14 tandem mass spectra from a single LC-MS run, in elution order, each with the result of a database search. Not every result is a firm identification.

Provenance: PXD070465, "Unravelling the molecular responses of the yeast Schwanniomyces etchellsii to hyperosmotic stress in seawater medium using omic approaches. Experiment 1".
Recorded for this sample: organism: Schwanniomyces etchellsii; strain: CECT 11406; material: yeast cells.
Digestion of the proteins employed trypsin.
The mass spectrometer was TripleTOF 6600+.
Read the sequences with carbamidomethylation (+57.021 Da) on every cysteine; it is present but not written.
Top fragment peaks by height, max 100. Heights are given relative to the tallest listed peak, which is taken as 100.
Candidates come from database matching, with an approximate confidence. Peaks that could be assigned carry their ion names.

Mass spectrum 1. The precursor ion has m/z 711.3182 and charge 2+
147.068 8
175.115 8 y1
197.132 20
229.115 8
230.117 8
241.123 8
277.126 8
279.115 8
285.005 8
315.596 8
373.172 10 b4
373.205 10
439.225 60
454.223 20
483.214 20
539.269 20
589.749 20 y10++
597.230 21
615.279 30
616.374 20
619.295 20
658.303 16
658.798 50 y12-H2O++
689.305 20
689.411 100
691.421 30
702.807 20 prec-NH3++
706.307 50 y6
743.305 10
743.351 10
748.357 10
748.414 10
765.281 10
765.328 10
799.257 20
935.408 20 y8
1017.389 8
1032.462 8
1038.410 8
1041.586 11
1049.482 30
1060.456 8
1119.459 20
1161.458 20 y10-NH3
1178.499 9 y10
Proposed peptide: SGVENTQSDQNSR
Probability correct: 0.60

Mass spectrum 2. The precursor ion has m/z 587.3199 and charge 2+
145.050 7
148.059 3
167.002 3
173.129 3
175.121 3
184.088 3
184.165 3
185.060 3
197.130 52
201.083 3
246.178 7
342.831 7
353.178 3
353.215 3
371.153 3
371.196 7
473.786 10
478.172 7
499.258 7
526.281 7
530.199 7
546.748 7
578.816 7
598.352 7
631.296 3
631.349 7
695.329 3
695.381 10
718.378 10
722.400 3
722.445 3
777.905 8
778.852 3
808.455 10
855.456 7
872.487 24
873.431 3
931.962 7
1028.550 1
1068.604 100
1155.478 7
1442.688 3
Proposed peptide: unassigned

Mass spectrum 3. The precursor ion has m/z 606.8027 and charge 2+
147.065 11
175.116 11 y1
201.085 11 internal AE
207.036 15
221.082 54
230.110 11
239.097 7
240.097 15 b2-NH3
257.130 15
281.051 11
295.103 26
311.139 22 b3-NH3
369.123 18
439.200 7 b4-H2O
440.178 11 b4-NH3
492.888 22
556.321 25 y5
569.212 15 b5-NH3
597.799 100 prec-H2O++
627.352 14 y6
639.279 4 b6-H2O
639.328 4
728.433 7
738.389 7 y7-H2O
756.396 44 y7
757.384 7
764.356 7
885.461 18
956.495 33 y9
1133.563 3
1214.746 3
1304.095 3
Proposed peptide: QQAEEAGNPLR
Probability correct: 0.95

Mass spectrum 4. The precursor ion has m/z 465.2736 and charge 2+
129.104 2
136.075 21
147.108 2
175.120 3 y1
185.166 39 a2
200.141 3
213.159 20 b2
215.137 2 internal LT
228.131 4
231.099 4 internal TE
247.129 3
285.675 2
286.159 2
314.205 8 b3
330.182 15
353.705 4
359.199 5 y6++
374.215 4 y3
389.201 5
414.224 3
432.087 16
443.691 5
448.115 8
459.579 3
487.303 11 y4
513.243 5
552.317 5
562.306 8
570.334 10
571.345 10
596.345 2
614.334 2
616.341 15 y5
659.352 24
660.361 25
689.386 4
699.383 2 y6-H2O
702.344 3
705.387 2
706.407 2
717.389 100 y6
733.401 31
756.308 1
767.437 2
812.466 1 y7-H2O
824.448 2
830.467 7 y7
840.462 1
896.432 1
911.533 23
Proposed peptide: VLTEIQAR
Probability correct: 0.95
Further peaks fit a co-eluting peptide: IRQATYPGVQMK [z=3] - 562.306 y5; 570.334 b5; 659.352 y6; 733.401 b6

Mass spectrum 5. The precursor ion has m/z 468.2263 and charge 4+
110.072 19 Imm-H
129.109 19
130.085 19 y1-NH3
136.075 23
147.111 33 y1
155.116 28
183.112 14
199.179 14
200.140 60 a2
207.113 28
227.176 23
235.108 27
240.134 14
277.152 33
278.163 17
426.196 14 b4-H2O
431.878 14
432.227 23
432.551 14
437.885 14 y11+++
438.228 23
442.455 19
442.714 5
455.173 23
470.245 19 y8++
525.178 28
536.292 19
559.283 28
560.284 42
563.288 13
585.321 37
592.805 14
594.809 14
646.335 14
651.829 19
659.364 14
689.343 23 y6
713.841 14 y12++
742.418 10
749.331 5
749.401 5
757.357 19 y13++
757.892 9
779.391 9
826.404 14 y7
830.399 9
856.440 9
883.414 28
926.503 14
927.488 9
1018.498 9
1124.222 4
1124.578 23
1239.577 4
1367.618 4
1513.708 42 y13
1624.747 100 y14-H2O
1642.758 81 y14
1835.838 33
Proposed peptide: NLESDEKDLHDQGIEK
Probability correct: 0.95

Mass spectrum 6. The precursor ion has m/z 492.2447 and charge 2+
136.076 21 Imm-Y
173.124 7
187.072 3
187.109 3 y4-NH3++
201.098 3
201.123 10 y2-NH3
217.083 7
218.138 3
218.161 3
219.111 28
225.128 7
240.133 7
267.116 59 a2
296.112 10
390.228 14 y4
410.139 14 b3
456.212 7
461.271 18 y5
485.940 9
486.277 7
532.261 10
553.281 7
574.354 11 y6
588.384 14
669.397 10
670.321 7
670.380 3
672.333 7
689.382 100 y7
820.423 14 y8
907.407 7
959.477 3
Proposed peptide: YMDIATAAK
Probability correct: 0.85

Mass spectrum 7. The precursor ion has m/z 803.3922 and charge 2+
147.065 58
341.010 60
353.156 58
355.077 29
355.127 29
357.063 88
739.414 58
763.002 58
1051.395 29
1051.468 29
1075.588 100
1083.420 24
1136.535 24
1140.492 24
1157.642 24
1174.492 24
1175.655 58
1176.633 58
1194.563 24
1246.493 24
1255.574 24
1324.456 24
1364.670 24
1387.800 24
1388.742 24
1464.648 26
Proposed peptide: no reliable match

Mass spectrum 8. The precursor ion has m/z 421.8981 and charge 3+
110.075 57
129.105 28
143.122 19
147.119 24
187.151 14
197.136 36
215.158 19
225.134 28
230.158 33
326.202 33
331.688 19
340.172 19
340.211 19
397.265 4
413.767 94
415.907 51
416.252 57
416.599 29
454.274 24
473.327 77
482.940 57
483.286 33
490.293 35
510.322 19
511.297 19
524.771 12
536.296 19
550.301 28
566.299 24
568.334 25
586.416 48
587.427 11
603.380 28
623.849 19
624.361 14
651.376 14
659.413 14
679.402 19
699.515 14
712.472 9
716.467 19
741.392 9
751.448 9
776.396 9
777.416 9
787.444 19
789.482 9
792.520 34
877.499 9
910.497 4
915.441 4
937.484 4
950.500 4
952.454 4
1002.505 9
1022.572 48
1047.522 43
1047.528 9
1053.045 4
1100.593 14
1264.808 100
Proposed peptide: unidentified

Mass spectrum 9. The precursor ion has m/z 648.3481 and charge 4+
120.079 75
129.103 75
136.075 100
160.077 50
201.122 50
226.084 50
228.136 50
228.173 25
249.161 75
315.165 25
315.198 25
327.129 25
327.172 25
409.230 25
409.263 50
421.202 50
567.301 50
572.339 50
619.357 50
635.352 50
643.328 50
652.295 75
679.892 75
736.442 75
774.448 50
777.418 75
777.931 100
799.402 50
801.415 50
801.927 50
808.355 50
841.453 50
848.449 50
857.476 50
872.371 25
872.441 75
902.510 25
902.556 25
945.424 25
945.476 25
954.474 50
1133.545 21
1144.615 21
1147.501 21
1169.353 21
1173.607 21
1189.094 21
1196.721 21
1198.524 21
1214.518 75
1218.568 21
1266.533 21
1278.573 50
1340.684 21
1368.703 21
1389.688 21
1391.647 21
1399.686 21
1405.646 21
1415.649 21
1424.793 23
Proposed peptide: no peptide assigned

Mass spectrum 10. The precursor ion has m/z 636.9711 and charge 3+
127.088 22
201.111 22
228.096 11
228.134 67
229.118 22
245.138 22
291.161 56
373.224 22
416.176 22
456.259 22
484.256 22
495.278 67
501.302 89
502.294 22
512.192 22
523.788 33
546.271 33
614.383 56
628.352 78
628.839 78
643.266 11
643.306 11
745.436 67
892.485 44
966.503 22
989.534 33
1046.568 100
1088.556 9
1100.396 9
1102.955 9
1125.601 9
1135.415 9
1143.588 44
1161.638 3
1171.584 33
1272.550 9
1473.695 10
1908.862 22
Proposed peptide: unidentified

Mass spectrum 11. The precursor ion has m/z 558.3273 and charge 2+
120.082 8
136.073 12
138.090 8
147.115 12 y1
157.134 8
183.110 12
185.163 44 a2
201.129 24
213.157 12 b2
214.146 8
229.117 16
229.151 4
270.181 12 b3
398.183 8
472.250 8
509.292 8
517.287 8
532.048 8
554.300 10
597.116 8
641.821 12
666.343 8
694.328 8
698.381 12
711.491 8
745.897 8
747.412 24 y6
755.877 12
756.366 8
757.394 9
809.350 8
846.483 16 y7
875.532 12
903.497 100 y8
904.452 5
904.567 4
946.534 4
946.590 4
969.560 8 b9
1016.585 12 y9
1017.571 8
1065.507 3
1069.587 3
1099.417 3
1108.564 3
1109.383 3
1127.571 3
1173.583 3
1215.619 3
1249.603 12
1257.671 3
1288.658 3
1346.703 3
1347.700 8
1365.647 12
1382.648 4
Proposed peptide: VLGVMDQLIK
Probability correct: 0.65

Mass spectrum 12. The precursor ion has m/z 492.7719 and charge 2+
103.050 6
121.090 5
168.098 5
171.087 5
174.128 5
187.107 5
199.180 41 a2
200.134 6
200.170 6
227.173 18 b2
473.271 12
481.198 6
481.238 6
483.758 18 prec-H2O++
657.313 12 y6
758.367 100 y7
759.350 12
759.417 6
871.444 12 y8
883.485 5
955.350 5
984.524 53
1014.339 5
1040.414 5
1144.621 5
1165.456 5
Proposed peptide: ILTPDPNSK
Probability correct: 0.45

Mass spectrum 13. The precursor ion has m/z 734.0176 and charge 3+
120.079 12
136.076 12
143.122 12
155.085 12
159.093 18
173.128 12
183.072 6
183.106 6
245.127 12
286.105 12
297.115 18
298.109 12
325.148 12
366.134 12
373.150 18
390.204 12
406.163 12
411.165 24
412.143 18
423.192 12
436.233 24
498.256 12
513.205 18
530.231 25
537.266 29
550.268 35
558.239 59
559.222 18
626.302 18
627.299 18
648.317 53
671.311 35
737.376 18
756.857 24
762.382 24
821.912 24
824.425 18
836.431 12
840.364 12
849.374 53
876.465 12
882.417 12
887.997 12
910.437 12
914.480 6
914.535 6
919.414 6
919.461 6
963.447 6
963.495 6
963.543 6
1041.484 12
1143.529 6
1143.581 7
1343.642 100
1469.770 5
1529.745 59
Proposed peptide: unassigned

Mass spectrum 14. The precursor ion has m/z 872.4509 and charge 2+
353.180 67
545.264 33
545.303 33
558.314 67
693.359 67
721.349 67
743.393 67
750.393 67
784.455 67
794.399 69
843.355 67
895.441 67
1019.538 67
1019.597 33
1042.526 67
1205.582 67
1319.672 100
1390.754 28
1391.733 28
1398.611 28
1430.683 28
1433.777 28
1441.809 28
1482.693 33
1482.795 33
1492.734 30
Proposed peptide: not identified